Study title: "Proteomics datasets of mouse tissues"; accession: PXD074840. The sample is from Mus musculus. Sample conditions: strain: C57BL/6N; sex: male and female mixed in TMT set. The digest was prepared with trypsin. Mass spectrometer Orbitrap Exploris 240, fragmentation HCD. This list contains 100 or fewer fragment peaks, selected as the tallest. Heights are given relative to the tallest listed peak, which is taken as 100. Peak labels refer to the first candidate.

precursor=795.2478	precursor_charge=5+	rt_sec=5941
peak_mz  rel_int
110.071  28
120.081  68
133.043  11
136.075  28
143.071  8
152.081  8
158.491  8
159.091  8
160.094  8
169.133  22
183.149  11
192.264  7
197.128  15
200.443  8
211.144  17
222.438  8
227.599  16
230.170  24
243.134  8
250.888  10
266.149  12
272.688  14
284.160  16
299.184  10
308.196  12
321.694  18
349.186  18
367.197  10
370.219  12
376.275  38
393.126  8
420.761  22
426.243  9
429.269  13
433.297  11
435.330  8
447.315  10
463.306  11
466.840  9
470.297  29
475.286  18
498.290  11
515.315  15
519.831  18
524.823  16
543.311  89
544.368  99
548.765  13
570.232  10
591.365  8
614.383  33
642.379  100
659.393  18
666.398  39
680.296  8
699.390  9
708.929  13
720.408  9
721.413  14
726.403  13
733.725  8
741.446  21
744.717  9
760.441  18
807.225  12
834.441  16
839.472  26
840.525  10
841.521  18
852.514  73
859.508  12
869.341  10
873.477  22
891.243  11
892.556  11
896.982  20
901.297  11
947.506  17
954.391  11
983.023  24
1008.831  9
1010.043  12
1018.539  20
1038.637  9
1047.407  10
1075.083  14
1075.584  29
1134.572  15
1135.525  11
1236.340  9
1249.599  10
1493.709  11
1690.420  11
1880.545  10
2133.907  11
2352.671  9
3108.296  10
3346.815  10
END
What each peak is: 120.081 is imm F, 133.043 is imm C(cam), 169.133 is internal VP-CO, 183.149 is internal PL-CO, 197.128 is internal VP, 211.144 is internal PL, 230.170 is tag ion, 266.149 is internal PVS-H2O, 272.688 is y3++, 284.160 is internal PVS, 308.196 is internal PLP, 376.275 is y1, 429.269 is b2, 447.315 is y2, 515.315 is a3, 543.311 is b3, 544.368 is y3, 614.383 is a4, 642.379 is b4, 659.393 is y4, 708.929 is y9++, 721.413 is b5-H2O, 760.441 is y5, 839.472 is y11++, 852.514 is b6, 859.508 is y6, 896.982 is y12++, 947.506 is y13++, 983.023 is y14++, 1018.539 is y15++, 1075.083 is y16++, 1075.584 is y16++ 13C
Possible identities:
1. (tmt)-AQNVPLPVSTLVEFVIAATDC(cam)TAK(tmt)EVTDPAK(tmt)	confident, 99%
Modified residues: a TMT 6/10/11-plex tag on the N-terminus, carbamidomethylation on C21, a TMT 6/10/11-plex tag on K24 and a TMT 6/10/11-plex tag on K31; Formula: C169[13C]12H298N39[15N]3O54S; Monoisotopic mass: 3971.1898 Da; Precursor mass error: +3.2 ppm; Explained intensity: 53%; Bond coverage: 17 of 30; Protein: Alpha-2-HS-glycoprotein (Ahsg, P29699); Order not fixed by the main ion series: A1-Q2, P5-L6, P7-V15, C21-T22, A23-E25